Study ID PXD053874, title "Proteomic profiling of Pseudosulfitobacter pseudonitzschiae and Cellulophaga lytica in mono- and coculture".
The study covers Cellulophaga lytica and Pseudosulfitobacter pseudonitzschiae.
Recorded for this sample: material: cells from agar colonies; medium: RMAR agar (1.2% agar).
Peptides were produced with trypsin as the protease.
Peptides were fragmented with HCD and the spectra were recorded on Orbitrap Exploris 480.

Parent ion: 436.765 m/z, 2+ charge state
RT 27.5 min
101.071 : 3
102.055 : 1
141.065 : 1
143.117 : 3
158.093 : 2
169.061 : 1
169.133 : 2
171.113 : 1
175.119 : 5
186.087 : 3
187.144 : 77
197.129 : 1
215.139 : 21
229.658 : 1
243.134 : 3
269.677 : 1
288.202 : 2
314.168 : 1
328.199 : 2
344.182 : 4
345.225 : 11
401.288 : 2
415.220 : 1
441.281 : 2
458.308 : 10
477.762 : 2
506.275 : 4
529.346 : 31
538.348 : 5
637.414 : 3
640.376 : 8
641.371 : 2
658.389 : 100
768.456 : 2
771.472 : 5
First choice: TLEALGLR (99%)
Calculated monoisotopic mass: 871.5127 Da; Intensity explained: 90%; Taxon: Cellulophaga lytica; Neutral mass: 871.515 Da; Order not fixed by the main ion series: none
Ions assigned: 102.055 = imm E, 143.117 = internal-LG-CO, 158.093 = y1-NH3, 171.113 = internal-LG, 175.119 = y1, 187.144 = a2, 197.129 = b2-H2O, 215.139 = b2, 229.658 = y4++, 243.134 = internal-LE, 288.202 = y2, 328.199 = y3-NH3, 344.182 = b3, 345.225 = y3, 415.220 = b4, 441.281 = y4-NH3, 458.308 = y4, 529.346 = y5, 640.376 = y6-H2O, 658.389 = y6, 771.472 = y7
Likely co-fragmented peptide: ANLGGEMVHIIR (3+, m/z 437.24): 186.087 = b2, 401.288 = y3, 538.348 = y4, 637.414 = y5, 768.456 = y6